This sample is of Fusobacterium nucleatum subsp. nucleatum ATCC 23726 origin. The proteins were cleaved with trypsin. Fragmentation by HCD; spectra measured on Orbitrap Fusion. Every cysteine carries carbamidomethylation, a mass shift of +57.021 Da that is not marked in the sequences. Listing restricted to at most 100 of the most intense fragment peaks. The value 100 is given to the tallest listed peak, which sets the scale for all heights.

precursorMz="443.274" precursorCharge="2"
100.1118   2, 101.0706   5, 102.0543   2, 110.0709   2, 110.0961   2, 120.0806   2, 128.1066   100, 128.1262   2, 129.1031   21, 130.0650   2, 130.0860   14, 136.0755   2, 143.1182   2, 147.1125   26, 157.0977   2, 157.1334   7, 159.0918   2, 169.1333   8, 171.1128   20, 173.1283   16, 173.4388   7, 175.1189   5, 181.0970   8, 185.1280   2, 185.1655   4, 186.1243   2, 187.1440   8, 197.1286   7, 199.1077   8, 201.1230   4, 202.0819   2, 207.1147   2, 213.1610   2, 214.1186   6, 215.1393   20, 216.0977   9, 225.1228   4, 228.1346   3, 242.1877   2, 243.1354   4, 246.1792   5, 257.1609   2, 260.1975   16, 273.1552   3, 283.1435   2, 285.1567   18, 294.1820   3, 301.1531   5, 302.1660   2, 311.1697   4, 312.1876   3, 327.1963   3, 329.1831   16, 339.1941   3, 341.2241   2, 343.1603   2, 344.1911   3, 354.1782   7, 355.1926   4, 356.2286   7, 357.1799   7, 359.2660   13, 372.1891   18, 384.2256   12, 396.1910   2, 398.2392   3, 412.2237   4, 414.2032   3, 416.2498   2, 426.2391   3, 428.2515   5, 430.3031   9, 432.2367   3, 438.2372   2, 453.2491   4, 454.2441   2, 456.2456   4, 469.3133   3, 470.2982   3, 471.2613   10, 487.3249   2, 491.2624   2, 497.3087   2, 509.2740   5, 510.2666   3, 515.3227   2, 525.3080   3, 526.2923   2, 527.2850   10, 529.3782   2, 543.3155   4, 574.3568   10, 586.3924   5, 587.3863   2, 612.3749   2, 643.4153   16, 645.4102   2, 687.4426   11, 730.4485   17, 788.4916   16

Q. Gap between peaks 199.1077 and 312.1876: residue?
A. The interval measures 113.0799 and matches leucine or isoleucine (L/I), residue mass 113.0841.

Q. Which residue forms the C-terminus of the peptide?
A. The residue is lysine (K).

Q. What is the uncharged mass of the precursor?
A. Applying (m/z − 1.00728) × 2 yields 884.533 Da.

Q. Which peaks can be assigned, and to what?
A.
  147.1125 y1
  129.1031 y1-H2O
  171.1128 a2
  788.4916 y7
  329.1831 internal LSQ
  130.0860 y1-NH3
  359.2660 y3
  687.4426 y6
  574.3568 y5
  527.2850 b5
  199.1077 b2
  181.0970 b2-H2O
  246.1792 y2
  509.2740 b5-H2O
  101.0706 Imm-Q
  428.2515 internal SQLV
  311.1697 internal LSQ-H2O
  294.1820 b3-H2O
  469.3133 y4-H2O
  470.2982 y4-NH3
  312.1876 b3
  487.3249 y4

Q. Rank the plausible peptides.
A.
- PTLSQLVK (0.99)

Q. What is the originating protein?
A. Small ribosomal subunit protein uS12 (rpsL, Q8RIL9), residues 2 to 9.